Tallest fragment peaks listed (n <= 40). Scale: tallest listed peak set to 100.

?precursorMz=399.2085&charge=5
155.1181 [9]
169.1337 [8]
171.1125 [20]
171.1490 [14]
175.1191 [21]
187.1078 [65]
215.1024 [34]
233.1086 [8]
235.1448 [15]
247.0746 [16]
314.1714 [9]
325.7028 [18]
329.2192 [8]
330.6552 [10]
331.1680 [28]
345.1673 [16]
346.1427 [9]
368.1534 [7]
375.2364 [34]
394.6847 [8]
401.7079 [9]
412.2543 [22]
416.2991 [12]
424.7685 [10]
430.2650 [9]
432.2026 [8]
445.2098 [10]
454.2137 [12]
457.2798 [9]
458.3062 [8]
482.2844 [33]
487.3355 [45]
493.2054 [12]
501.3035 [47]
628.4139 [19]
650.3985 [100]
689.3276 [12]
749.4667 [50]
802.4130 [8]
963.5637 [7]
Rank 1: none found
Observed mass: 1991.006 Da

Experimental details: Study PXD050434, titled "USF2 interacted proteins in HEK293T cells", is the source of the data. Species of origin: Homo sapiens. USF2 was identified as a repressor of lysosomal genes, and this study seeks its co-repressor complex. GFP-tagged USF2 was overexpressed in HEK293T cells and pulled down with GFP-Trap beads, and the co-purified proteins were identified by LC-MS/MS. Sample conditions: strain: HEK293T; material: cells; genotype: overexpression of GFP-USF2; treatment: GFP-Trap pull-down (bait GFP-USF2); extract: GFP-Trap eluate. The digesting enzyme was trypsin. The peptide ions were fragmented by HCD; the mass spectrometer was Orbitrap Exploris 240.